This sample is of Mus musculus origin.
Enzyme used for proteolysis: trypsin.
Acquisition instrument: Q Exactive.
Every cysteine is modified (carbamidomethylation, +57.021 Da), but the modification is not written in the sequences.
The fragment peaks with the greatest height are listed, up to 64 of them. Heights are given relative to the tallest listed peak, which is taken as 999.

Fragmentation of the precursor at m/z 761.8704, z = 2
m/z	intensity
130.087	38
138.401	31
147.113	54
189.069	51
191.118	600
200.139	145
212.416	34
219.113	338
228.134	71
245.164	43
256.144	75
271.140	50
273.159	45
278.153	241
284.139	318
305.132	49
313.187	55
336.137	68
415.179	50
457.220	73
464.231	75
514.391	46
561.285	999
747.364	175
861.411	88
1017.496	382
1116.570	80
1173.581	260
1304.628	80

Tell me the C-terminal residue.
K = lysine.

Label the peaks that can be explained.
147.113 y1
278.153 y2
464.231 y3
561.285 y4
747.364 y5
861.411 y6
1017.496 y7
1116.570 y8
1173.581 y9
1304.628 y10
219.113 b2
130.087 y1-NH3
191.118 a2
189.069 int MG
256.144 int WP-CO
271.140 int K(+27.99)N
284.139 int WP
313.187 int GVK(+27.99)
336.137 int FMG
415.179 int PWM
457.220 int K(+27.99)NW

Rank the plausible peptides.
AFMGVK(+27.99)NWPWMK - 90%

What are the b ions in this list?
b2.

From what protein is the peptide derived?
Myosin-6 (Myh6, Q02566), residues 822 to 833 (shared; other genes: 1).

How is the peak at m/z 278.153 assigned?
The peak at m/z 278.153 comes from y2, that is, the last 2 residues (MK), charge 1+.

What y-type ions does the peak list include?
y1, y2, y3, y4, y5, y6, y7, y8, y9 and y10.